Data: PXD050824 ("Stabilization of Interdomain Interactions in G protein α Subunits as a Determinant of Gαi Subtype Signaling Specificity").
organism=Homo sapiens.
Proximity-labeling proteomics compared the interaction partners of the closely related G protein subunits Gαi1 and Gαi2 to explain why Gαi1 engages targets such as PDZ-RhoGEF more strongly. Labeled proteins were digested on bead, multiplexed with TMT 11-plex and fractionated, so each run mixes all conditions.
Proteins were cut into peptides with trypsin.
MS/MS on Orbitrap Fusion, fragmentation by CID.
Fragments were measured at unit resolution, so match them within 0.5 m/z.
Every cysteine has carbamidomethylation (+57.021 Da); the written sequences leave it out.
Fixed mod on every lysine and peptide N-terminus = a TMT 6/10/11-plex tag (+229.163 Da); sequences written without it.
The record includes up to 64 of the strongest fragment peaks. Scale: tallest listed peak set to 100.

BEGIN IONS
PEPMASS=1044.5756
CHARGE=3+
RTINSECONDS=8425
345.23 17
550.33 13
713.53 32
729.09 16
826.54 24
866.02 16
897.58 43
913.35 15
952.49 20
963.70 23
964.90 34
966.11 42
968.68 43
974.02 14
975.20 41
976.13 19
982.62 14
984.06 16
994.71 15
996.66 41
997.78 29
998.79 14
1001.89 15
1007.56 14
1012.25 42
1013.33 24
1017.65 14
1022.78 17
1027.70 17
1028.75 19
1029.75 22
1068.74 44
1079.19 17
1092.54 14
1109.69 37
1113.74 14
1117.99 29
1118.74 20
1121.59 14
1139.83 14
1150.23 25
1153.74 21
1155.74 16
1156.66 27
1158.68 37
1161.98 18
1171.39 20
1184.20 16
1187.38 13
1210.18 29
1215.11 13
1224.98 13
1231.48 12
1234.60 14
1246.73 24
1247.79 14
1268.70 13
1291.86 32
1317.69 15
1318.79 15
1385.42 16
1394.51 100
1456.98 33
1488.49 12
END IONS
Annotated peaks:
- b1, 345.23
- y3, 550.33
- y4, 713.53
- y11++, 729.09
- y5, 826.54
- y6, 897.58
- y7, 996.66
- y7 M+1, 997.78
- b18++, 1012.25
- y17++, 1028.75
- b19++, 1068.74
- y18++, 1079.19
- y8, 1109.69
- y20++, 1150.23
- b21++, 1153.74
- b22++, 1210.18
- b11 or y9, 1246.73
- b23++, 1291.86
- b12, 1317.69
- b12 M+1, 1318.79
- y25-H2O++, 1385.42
- y25++, 1394.51
- y11, 1456.98
Potential peptides:
1) N(deam)GAFVNAATLGAQETPLHLVALYSSK (0.80)
2) NGAFVN(deam)AATLGAQETPLHLVALYSSK (0.15)
The peaks do not settle the modification site.
Taxon: Homo sapiens | Measured neutral mass: 3130.705 Da